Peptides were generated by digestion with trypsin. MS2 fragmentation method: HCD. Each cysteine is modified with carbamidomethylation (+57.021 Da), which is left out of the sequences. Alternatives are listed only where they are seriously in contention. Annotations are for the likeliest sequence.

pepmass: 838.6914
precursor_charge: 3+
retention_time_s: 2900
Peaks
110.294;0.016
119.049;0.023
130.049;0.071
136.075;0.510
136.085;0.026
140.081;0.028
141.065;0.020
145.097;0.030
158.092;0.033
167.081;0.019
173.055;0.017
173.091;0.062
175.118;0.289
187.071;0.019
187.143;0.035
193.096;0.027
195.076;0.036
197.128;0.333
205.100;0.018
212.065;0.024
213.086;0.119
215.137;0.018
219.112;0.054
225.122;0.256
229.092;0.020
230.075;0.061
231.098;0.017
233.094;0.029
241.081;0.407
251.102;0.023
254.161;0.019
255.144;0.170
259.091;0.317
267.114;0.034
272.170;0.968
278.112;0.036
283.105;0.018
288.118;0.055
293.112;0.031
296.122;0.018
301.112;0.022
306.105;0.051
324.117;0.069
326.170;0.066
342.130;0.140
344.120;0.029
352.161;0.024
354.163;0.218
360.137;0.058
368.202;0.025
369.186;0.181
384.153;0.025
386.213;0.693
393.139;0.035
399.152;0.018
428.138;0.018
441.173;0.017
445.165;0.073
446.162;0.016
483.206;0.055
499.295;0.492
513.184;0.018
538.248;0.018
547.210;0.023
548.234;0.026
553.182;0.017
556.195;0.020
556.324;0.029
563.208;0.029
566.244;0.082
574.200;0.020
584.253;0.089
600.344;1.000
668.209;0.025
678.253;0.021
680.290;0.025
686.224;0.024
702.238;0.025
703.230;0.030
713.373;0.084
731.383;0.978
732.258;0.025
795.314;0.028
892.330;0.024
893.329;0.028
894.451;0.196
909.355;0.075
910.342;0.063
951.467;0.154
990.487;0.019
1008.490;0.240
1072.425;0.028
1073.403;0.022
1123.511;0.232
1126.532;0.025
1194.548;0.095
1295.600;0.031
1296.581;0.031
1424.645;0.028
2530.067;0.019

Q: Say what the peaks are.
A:
175.118 → y1+ +R
272.170 → y2+ +P
386.213 → y3+ +N
499.295 → y4+ +L
600.344 → y5+ +T
731.383 → y6+ +M
894.451 → y7+ +Y
951.467 → y8+ +G
1008.490 → y9+ +G
1123.511 → y10+ +D
1194.548 → y11+ +A
1295.600 → y12+ +T
1424.645 → y13+ +E
225.122 → b2+ +(-17.03)-QL
354.163 → b3+ +E
483.206 → b4+ +E
584.253 → b5+ +T
158.092 → y1-NH3+
254.161 → y2-H2O+
255.144 → y2-NH3+
368.202 → y3-H2O+
369.186 → y3-NH3+
713.373 → y6-H2O+
566.244 → b5-H2O+
680.290 → b6-H2O+
795.314 → b7-NH3+
909.355 → b8-H2O+
910.342 → b8-NH3+
1072.425 → b9-H2O+
1073.403 → b9-NH3+
197.128 → a2+
326.170 → a3+
145.097 → TA-CO internal
173.055 → DG internal
173.091 → TA internal
187.071 → AD internal
187.143 → TL-CO internal
205.100 → MT-CO internal
213.086 → ET-H2O internal
215.137 → TL internal
229.092 → NN internal
230.075 → ND internal
231.098 → ET internal
233.094 → MT internal
241.081 → EE-H2O internal
259.091 → EE internal
278.112 → GGY internal
288.118 → TAD internal
293.112 → YE internal
301.112 → ADGG internal
342.130 → EET-H2O internal
344.120 → NND internal
360.137 → EET internal
393.139 → NDY internal
445.165 → TNND internal
136.075 → immonium Y

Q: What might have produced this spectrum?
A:
1) (-17.03)-QLEETNNDYETADGGYMTLNPR (prob. 99%)

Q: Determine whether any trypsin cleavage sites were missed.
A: No missed cleavages.

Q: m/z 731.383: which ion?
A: m/z 731.383 is assigned as y6+, that is, the last 6 residues (MTLNPR), charge 1+.

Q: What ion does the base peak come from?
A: Peak m/z 600.344 -> y5+: the last 5 residues (TLNPR), charge 1+.